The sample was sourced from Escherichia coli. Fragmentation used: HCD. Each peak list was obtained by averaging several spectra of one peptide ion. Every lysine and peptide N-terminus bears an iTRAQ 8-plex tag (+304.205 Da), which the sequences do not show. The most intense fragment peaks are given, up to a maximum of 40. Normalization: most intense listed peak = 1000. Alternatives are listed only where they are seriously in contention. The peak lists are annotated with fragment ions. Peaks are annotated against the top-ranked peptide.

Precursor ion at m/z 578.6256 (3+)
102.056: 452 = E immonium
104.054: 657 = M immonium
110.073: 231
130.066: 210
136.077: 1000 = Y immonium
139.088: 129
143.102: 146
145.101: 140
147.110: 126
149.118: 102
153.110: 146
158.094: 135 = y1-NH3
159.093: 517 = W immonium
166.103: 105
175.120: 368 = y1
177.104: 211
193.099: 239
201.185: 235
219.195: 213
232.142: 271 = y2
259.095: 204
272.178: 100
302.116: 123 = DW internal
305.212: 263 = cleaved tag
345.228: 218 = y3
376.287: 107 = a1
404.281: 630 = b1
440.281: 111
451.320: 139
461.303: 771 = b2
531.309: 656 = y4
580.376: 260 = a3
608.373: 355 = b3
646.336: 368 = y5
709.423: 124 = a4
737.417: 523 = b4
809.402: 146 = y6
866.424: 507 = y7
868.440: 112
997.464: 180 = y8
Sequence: VGFEMGYDWLGR
ID confidence: confident
Other contenders: -
Modifications: only the fixed ones
Theoretical neutral mass: 1732.8550 Da
Intensity explained: 75%
Bonds covered: 11 of 11
Species: Escherichia coli